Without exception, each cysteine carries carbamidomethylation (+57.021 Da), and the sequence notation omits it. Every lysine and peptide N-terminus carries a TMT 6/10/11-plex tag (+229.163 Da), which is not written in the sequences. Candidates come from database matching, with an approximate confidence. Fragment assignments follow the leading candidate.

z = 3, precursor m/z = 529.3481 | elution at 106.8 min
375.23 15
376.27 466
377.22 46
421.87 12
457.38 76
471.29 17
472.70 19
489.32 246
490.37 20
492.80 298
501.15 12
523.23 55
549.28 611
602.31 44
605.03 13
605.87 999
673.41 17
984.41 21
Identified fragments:
- 376.27: y1 +K
- 489.32: y2 +L
- 602.31: y3 +L
- 673.41: y4 +A
- 457.38: b7(2+)
- 984.41: b8 +A
- 492.80: b8(2+)
- 549.28: b9(2+) +L
- 605.87: b10(2+) +L
- 523.23: precursor-H2O(3+)
- 377.22: y1+i
- 490.37: y2+i
Call: VALDTLAALLK
Chance of being right: 0.90
Molecular formula: C68[13C]8H134N14[15N]2O19
Theoretical neutral mass: 1585.0220 Da
Matched intensity: 97%
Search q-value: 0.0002
Precursor neutral mass: 1585.022 Da
Residues whose order the peaks leave open: V1-A7

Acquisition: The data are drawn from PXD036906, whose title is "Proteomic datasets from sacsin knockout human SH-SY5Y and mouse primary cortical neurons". Source species: Mus musculus. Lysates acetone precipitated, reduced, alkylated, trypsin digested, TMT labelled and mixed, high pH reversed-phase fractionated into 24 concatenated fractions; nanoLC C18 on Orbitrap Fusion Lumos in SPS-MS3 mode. The proteins underwent trypsin digestion. MS2 fragmentation method: CID. Fragments were measured at unit resolution, so match them within 0.5 m/z.